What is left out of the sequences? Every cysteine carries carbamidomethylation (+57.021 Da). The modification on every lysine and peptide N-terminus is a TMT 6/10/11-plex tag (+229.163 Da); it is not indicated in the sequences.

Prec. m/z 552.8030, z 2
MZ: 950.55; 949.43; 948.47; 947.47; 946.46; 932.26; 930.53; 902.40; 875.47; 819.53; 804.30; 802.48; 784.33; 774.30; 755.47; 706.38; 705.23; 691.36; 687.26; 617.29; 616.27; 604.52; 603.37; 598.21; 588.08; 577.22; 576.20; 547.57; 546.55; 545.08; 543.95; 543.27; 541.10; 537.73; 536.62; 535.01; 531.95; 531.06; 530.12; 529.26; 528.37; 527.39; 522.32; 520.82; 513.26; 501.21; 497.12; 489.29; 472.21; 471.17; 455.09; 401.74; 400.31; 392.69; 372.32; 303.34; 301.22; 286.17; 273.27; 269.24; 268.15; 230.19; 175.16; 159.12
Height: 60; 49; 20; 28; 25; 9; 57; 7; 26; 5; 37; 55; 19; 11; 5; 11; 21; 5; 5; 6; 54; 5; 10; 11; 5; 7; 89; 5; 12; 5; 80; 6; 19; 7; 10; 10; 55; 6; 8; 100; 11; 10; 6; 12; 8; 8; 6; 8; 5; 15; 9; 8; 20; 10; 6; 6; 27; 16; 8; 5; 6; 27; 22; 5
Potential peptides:
* AVESWQR, 99%
Modified residues: only the fixed ones
Elemental formula: C46[13C]4H78N13[15N]O14
Calculated mass: 1103.5926 Da
Explained intensity: 58%
Bonds covered: 6 of 6
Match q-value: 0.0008
Protein: tRNA-splicing endonuclease positive effector (PAPYR_10549, A0ABQ8U5S2)
Location: 2430-2436
Measured neutral mass: 1103.591 Da
Residues the ladder does not order: none
Fragment annotation: b3 529.26, y4 576.20, precursor-18(2+) 543.95, b6 930.53, b5 802.48, b4 616.27, y6 804.30, b1 301.22, y1 175.16, y5 705.23, b2 400.31, b5-18 784.33, y2-17 286.17, y3-18 471.17, y5 13C 706.38, b4-18 598.21, a1 273.27, y3 489.29, b3 13C 530.12, a3 501.21, a6 902.40, y4 13C 577.22, y2 303.34, b4 13C 617.29, a2 372.32, y5-18 687.26, Imm-W 159.12

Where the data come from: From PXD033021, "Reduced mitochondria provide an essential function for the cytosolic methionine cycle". In terms of species, the sample is from Paratrimastix pyriformis. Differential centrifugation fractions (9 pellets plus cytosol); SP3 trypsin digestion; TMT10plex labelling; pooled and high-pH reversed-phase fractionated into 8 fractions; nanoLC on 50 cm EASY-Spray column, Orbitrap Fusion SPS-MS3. The sample: material: cells; tmt channels: differential centrifugation subcellular fractions (LOPIT). The protein sample was treated with trypsin for digestion. Acquisition: CID on Orbitrap Fusion. Fragments were measured at unit resolution, so match them within 0.5 m/z.